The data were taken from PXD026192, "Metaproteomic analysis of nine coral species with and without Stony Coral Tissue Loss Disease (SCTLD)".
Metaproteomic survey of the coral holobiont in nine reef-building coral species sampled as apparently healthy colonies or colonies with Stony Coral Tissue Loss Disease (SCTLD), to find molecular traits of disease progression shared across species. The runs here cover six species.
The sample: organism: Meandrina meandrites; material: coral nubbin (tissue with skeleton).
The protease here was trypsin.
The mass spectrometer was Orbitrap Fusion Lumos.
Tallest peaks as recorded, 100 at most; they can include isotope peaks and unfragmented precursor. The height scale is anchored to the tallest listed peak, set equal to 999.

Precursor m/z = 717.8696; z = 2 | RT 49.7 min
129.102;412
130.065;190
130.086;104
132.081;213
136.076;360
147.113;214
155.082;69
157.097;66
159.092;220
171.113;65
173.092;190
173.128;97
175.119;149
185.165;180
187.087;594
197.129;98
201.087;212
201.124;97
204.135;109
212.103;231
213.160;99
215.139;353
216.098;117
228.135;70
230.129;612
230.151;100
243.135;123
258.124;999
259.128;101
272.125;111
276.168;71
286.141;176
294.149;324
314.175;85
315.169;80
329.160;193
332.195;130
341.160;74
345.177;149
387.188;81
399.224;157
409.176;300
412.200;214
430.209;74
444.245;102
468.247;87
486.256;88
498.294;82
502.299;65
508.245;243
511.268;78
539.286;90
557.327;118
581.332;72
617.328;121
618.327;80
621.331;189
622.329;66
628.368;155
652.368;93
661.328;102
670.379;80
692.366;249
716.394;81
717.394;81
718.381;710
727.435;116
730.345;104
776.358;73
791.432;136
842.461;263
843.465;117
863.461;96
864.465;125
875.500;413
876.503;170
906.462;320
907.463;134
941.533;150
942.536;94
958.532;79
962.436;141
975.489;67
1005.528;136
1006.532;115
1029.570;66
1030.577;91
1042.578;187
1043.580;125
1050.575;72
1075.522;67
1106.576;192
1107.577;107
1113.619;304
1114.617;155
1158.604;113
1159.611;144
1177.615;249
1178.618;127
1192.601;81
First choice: AWATVDVALVDM[Oxidation]K
Match probability: 0.99
Competing matches: none found
Modifications: oxidation on M12
Chemical formula: C64H103N15O20S
Mass error: +1.5 ppm
Bond coverage: 11 of 12
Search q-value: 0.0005
Stretches of unproven order: A1-W2
Explained peaks:
| m/z | ion |
|---|---|
| 129.102 | y1-H2O |
| 130.086 | y1-NH3 |
| 147.113 | y1 |
| 159.092 | Imm-W |
| 230.129 | a2 |
| 230.151 | y2-CH4SO |
| 258.124 | b2 |
| 259.128 | b2 isotope |
| 286.141 | internal-DVA |
| 294.149 | y2 |
| 329.160 | b3 |
| 345.177 | y3-CH4SO |
| 387.188 | internal-ATVD |
| 399.224 | internal-DVAL |
| 409.176 | y3 |
| 412.200 | b4-H2O |
| 430.209 | b4 |
| 444.245 | y4-CH4SO |
| 508.245 | y4 |
| 511.268 | b5-H2O |
| 557.327 | y5-CH4SO |
| 621.331 | y5 |
| 622.329 | y5 isotope |
| 628.368 | y6-CH4SO |
| 692.366 | y6 |
| 727.435 | y7-CH4SO |
| 791.432 | y7 |
| 842.461 | y8-CH4SO |
| 843.465 | y8-CH4SO isotope |
| 906.462 | y8 |
| 907.463 | y8 isotope |
| 941.533 | y9-CH4SO |
| 942.536 | y9-CH4SO isotope |
| 1005.528 | y9 |
| 1006.532 | y9 isotope |
| 1042.578 | y10-CH4SO |
| 1043.580 | y10-CH4SO isotope |
| 1106.576 | y10 |
| 1107.577 | y10 isotope |
| 1113.619 | y11-CH4SO |
| 1114.617 | y11-CH4SO isotope |
| 1159.611 | y11-H2O |
| 1177.615 | y11 |
| 1178.618 | y11 isotope |
Looks chimeric with: EIAEQFVDAVQGK, charge 2, m/z 717.37; its peaks: y2 204.135, b2 243.135, y3 332.195, y5 502.299, y6 617.328, y7 716.394, y8 863.461